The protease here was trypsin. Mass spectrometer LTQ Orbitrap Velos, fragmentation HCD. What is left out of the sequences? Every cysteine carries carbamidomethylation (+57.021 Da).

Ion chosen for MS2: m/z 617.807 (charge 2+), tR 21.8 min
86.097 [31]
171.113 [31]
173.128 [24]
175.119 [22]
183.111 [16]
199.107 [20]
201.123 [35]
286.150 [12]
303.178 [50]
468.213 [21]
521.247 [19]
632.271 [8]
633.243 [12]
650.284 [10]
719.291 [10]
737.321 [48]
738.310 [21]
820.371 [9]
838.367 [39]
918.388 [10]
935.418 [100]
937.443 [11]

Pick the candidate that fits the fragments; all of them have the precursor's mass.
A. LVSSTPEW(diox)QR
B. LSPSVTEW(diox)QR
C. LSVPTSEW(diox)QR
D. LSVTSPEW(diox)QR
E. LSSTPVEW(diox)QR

Result: C, LSVPTSEW(diox)QR.

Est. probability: 90%
Assignments:
86.097  L/I immonium
171.113  internal-PT-CO
173.128  a2
175.119  y1
183.111  b2-H2O
199.107  internal-PT
201.123  b2
286.150  y2-NH3
303.178  y2
468.213  y7^2
521.247  y3
632.271  y4-H2O
650.284  y4
737.321  y5
838.367  y6
918.388  y7-NH3
935.418  y7